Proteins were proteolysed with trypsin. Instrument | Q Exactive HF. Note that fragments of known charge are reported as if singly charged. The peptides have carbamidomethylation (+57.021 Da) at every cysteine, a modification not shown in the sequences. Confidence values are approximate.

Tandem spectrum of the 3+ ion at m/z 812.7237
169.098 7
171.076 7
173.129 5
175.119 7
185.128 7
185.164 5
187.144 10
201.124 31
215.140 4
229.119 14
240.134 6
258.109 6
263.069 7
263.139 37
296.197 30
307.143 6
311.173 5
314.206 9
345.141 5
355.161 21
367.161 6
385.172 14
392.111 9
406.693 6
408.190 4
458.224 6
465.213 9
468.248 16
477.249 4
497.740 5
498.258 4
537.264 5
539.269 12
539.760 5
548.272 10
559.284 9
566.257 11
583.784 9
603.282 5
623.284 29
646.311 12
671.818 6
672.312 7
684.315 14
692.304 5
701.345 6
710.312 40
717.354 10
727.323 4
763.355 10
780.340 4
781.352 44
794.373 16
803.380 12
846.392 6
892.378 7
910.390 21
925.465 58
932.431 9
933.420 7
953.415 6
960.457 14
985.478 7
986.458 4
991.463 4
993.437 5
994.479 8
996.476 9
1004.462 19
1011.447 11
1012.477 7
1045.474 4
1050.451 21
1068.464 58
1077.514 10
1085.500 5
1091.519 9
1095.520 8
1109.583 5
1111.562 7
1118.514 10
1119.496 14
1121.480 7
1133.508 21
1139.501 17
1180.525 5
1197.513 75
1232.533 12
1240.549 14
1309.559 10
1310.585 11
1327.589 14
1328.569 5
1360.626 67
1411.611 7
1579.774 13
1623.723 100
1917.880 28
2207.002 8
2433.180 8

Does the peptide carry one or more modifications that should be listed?
Yes, it is modified: oxidation on M24.

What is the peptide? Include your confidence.
AIPAADLSEQISTAGTEASGTGNM[Oxidation]K
Assignment confidence: 99%
Runners-up: none in contention

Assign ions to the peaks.
* 408.19 = y3
* 465.21 = y4
* 566.26 = y5
* 623.28 = y6
* 710.31 = y7
* 781.35 = y8
* 910.39 = y9
* 1011.45 = y10
* 1068.46 = y11
* 1139.50 = y12
* 1240.55 = y13
* 1327.59 = y14
* 185.13 = b2
* 1109.58 = b11
* 559.28 = y6-CH4SO
* 692.30 = y7-H2O
* 717.35 = y8-CH4SO
* 846.39 = y9-CH4SO
* 892.38 = y9-H2O
* 993.44 = y10-H2O
* 1004.46 = y11-CH4SO
* 1050.45 = y11-H2O
* 1121.48 = y12-H2O
* 1309.56 = y14-H2O
* 240.13 = int. PAA
* 258.11 = int. AAD
* 345.14 = int. SEQ
* 355.16 = int. PAAD
* 458.22 = int. LSEQ
* 468.25 = int. PAADL

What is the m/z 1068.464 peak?
m/z 1068.464 is assigned as y11, that is, the last 11 residues (GTEASGTGNMK), charge 1+.

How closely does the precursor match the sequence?
The calculated m/z comes out at 812.7235, for an error of +0.3 ppm.

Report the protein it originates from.
Alpha-1,4 glucan phosphorylase (pygma, Q503C7), residues 657 to 681.

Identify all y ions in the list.
y3, y4, y5, y6, y7, y8, y9, y10, y11, y12, y13 and y14.